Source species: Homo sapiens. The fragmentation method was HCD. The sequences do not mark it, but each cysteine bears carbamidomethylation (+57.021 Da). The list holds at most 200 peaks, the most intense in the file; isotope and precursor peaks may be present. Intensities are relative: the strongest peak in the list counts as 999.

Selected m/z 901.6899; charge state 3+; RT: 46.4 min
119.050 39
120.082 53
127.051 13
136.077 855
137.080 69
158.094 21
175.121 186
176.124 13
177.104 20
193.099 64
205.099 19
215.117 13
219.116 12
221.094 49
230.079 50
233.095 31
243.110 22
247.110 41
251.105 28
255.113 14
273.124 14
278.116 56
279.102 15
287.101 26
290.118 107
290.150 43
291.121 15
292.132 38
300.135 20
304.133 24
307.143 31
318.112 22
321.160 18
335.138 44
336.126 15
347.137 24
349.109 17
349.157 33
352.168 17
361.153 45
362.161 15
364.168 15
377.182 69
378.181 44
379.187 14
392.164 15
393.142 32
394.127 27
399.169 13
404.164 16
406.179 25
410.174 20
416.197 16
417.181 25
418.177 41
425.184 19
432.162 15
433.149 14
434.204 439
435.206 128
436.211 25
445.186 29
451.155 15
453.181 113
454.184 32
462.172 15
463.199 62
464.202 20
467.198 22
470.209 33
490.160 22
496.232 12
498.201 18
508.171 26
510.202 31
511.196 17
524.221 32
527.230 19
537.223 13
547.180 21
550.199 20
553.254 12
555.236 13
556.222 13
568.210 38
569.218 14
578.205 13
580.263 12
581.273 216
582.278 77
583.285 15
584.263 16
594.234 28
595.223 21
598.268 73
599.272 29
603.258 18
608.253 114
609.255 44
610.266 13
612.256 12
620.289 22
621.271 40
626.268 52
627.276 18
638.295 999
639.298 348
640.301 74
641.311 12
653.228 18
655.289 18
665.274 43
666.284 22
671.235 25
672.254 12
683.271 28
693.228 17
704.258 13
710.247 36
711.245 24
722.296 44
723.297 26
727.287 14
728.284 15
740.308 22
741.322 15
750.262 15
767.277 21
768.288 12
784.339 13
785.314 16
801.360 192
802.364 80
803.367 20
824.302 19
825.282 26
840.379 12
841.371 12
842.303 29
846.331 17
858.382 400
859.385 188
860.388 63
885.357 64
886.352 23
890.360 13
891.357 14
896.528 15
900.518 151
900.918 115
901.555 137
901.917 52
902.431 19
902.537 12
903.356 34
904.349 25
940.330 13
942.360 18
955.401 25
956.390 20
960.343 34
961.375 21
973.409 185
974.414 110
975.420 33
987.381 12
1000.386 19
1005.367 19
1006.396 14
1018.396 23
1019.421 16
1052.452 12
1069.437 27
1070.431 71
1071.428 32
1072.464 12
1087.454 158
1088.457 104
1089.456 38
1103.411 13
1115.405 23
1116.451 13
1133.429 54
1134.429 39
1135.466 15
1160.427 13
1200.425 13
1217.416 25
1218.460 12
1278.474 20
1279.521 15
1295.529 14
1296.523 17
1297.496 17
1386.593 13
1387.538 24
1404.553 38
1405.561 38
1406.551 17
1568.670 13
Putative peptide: (+43.01)-AYGGGYGGYDDYNGYNDGYGFGSDR
Probability: 0.99
Mass error: +9.6 ppm
From protein: Heterogeneous nuclear ribonucleoprotein H (HNRNPH1, P31943)
Position in protein: 235-259
Measured neutral mass: 2702.048 Da
Assignments: 175.121 y1, 290.150 y2, 377.182 y3, 434.204 y4, 581.273 y5, 638.295 y6, 801.360 y7, 858.382 y8, 973.409 y9, 1087.454 y10, 278.116 b2, 335.138 b3, 392.164 b4, 158.094 y1-NH3, 273.124 y2-NH3, 416.197 y4-H2O, 417.181 y4-NH3, 620.289 y6-H2O, 621.271 y6-NH3, 784.339 y7-NH3, 840.379 y8-H2O, 955.401 y9-H2O, 956.390 y9-NH3, 1069.437 y10-H2O, 1070.431 y10-NH3, 1404.553 y13-NH3, 594.234 b6-H2O, 307.143 a3, 364.168 a4, 177.104 internal-GF-CO, 193.099 internal-YG-CO, 205.099 internal-GF, 221.094 internal-YG, 230.079 internal-ND, 251.105 internal-YD-CO, 279.102 internal-YD, 287.101 internal-NDG, 292.132 internal-FGS, 349.157 internal-GFGS, 393.142 internal-DYN, 394.127 internal-YDD, 425.184 internal-GYGF, 498.201 internal-YNGY, 508.171 internal-DDYN, 120.082 imm(F), 136.077 imm(Y), 137.080 imm(Y) isotope, 176.124 y1 isotope, 435.206 y4 isotope, 436.211 y4 2nd isotope, 582.278 y5 isotope, 583.285 y5 2nd isotope, 639.298 y6 isotope, 640.301 y6 2nd isotope, 802.364 y7 isotope, 803.367 y7 2nd isotope, 859.385 y8 isotope, 860.388 y8 2nd isotope, 974.414 y9 isotope, 975.420 y9 2nd isotope, 1071.428 y10-NH3 isotope, 1088.457 y10 isotope, 1089.456 y10 2nd isotope, 1405.561 y13-NH3 isotope